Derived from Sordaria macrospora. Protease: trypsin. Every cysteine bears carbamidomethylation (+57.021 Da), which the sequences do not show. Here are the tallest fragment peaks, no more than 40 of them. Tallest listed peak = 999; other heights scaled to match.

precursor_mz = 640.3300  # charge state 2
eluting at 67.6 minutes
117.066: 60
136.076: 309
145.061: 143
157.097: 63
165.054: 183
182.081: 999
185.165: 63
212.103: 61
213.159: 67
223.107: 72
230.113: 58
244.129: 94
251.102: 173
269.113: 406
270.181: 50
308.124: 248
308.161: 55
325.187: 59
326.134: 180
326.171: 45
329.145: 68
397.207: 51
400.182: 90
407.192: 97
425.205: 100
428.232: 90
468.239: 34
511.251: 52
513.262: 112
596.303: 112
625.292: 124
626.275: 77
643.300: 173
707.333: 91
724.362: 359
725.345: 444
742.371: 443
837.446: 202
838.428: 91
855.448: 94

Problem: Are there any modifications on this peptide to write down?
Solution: No reportable modification.

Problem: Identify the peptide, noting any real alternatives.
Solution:
* QTIADNVLVGSY (prob. 0.99)

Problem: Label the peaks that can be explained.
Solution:
* 117.066 = int. GS-28
* 136.076 = immonium Y
* 145.061 = int. GS
* 157.097 = int. VG
* 182.081 = y1
* 185.165 = int. VL-28
* 212.103 = b2-18
* 213.159 = int. VL
* 230.113 = b2
* 244.129 = int. VGS
* 251.102 = y2-18
* 269.113 = y2
* 270.181 = int. LVG
* 308.124 = y3-18
* 325.187 = b3-18
* 326.134 = y3
* 326.171 = b3-17
* 329.145 = int. DNV
* 397.207 = b4-17
* 400.182 = int. ADNV
* 407.192 = y4-18
* 425.205 = y4
* 511.251 = b5-18
* 625.292 = b6-18
* 626.275 = b6-17
* 643.300 = b6
* 724.362 = b7-18
* 725.345 = b7-17
* 742.371 = b7
* 837.446 = b8-18
* 838.428 = b8-17
* 855.448 = b8

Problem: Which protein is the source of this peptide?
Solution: Eukaryotic translation initiation factor 6 (spd3, A0A8S8ZJT0), residues 140 to 151.